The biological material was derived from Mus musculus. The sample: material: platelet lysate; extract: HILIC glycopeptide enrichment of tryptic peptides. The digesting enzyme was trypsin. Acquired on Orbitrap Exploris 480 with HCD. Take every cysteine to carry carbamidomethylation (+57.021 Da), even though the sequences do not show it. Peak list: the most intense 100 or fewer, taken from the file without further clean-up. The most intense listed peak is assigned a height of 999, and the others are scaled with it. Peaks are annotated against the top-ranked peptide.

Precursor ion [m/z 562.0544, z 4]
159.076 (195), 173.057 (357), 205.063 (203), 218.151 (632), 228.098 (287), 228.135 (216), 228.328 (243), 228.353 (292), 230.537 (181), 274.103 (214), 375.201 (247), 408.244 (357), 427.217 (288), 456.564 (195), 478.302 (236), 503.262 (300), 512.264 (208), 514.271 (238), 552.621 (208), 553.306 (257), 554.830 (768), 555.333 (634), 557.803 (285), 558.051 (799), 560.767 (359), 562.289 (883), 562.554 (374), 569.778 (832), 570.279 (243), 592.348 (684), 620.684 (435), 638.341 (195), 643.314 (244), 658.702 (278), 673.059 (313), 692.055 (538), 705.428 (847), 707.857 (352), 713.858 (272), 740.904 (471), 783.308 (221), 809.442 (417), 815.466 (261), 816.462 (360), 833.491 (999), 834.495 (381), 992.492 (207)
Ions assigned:
- y(2) +AK, 218.151
- y(4) +FL, 478.302
- y(5) +N, 592.348
- y(6) +L, 705.428
- y(7) +Q, 833.491
- y(9)^2 +FK, 554.830
- y(13)^2, 740.904
- y(14)^2 +H, 809.442
- y(16)^3 +NK, 620.684
- y(18)^3 +TL, 692.055
- b(14)^3, 514.271
- y(7)-NH3, 816.462
- b(10)-NH3^2, 503.262
- prec-NH3^4, 557.803
- internal GT, 159.076
- internal LN, 228.135
- y(9)^2 M+1, 555.333
- y(7) M+1, 834.495
Putative peptide: NGTLNKHSGIDFKQLNFLAK (prob. 0.90)
Modifications: none
Calculated monoisotopic mass: 2244.2015 Da
Precursor error: -5.8 ppm
Intensity explained: 48%
Protein's organism: Mus musculus
Observed mass: 2244.188 Da
Order not fixed by the main ion series: N1-G2, T3-L4, N5-K6, S8-D11, F12-K13, F17-L18, A19-K20